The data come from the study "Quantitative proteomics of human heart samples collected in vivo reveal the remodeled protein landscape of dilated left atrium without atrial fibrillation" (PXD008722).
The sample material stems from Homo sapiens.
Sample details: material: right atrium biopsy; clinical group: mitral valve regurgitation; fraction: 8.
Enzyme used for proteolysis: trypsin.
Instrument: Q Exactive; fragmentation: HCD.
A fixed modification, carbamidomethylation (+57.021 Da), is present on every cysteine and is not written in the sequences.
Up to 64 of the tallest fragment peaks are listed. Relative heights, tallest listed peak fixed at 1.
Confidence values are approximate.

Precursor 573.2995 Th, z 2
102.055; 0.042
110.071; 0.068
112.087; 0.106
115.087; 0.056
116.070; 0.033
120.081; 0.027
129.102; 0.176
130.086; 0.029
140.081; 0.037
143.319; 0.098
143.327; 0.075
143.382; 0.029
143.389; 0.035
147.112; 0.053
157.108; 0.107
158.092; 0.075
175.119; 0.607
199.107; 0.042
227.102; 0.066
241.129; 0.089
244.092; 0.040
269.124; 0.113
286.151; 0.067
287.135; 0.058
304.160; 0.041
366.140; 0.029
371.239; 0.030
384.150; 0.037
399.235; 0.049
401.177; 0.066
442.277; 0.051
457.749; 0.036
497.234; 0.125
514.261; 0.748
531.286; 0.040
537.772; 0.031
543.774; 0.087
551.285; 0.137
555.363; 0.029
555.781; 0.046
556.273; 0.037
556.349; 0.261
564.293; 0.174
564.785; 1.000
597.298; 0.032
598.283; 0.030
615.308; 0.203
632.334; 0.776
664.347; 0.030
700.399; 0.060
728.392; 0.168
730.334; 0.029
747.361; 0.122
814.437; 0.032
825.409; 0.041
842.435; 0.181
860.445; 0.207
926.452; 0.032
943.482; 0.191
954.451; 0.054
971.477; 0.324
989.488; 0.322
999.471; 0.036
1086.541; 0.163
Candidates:
1) REIDTLNER (firm)
Modifications: none
Monoisotopic mass: 1144.5836 Da
Error: +0.7 ppm
Share of listed intensity explained: 76%
Organism: Homo sapiens
Annotation:
102.055; 0.042 imm. E
110.071; 0.068 none
112.087; 0.106 imm. R-NH3
115.087; 0.056 none
116.070; 0.033 none
120.081; 0.027 none
129.102; 0.176 none
130.086; 0.029 none
140.081; 0.037 none
143.319; 0.098 none
143.327; 0.075 none
143.382; 0.029 none
143.389; 0.035 none
147.112; 0.053 none
157.108; 0.107 y1-H2O
158.092; 0.075 y1-NH3
175.119; 0.607 y1
199.107; 0.042 none
227.102; 0.066 none
241.129; 0.089 none
244.092; 0.040 int(NE)
269.124; 0.113 b2-NH3
286.151; 0.067 b2
287.135; 0.058 y2-NH3
304.160; 0.041 y2
366.140; 0.029 none
371.239; 0.030 a3
384.150; 0.037 none
399.235; 0.049 b3
401.177; 0.066 y3-NH3
442.277; 0.051 none
457.749; 0.036 none
497.234; 0.125 b4-NH3
514.261; 0.748 b4
531.286; 0.040 y4
537.772; 0.031 none
543.774; 0.087 none
551.285; 0.137 none
555.363; 0.029 none
555.781; 0.046 none
556.273; 0.037 none
556.349; 0.261 none
564.293; 0.174 parent-H2O++
564.785; 1.000 parent-NH3++
597.298; 0.032 b5-H2O
598.283; 0.030 b5-NH3
615.308; 0.203 b5
632.334; 0.776 y5
664.347; 0.030 none
700.399; 0.060 a6
728.392; 0.168 b6
730.334; 0.029 y6-NH3
747.361; 0.122 y6
814.437; 0.032 a7
825.409; 0.041 b7-NH3
842.435; 0.181 b7
860.445; 0.207 y7
926.452; 0.032 none
943.482; 0.191 a8
954.451; 0.054 b8-NH3
971.477; 0.324 b8
989.488; 0.322 y8
999.471; 0.036 none
1086.541; 0.163 none